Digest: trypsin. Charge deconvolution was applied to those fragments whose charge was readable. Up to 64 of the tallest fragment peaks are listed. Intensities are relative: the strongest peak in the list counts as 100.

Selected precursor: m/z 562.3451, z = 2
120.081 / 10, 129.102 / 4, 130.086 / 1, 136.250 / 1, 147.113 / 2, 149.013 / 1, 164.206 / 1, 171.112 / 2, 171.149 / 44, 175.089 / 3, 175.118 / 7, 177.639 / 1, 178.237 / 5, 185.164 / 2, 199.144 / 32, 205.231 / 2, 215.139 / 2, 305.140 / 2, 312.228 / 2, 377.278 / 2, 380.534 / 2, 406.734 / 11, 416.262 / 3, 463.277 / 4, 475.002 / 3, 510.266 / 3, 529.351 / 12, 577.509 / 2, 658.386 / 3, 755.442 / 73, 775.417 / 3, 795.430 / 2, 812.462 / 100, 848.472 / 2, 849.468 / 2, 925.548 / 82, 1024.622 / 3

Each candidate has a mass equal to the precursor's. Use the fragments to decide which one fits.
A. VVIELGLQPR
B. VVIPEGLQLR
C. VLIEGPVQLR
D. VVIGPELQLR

(D)
Tally of matched b and y ions: 8 for A, 10 for B, 3 for C and 12 for D.

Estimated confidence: firm, 99%
Fragment assignments: 171.112 [int(IG)], 171.149 [a2], 175.118 [y1], 199.144 [b2], 312.228 [b3], 406.734 [y7^2], 416.262 [y3], 463.277 [y8^2], 529.351 [y4], 658.386 [y5], 755.442 [y6], 795.430 [y7-17], 812.462 [y7], 925.548 [y8], 1024.622 [y9]